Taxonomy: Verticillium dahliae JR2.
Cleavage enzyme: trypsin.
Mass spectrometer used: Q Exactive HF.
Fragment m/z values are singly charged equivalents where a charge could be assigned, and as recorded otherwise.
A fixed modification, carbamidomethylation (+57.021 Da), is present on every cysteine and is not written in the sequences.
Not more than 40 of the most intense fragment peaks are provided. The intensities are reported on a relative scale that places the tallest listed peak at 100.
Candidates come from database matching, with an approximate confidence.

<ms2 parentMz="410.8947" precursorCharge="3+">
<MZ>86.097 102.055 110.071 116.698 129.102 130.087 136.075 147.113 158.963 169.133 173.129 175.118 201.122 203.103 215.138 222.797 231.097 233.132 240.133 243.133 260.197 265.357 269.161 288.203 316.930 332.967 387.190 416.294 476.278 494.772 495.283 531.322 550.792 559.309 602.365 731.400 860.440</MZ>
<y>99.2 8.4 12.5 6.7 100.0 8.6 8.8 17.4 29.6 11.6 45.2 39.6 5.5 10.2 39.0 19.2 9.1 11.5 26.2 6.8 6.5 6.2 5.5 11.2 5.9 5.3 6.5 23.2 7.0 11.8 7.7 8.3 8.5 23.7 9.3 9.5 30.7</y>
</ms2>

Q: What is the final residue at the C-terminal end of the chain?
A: Arginine, written R.

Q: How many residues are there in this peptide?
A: 10 residues long.

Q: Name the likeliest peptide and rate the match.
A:
- LEKEEADKIR, near certain

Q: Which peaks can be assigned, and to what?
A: imm L/I at 86.10, imm E at 102.06, y1 at 175.12, a2 at 215.14, b2 at 243.13, y2 at 288.20, y3 at 416.29, y8++ at 494.77, y4 at 531.32, y5 at 602.37, y6 at 731.40, y7 at 860.44

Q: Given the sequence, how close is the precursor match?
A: Theoretical m/z = 410.8945, thus error = +0.6 ppm.

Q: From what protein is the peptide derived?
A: Iron-sulfur cluster biogenesis chaperone, mitochondrial (BJF96_g2420, A0A2J8CSB9), residues 594 to 603.

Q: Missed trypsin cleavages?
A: The number of missed sites is 2: after K3 and K8.

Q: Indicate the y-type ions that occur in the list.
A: y1, y2, y3, y4, y5, y6, y7 and y8.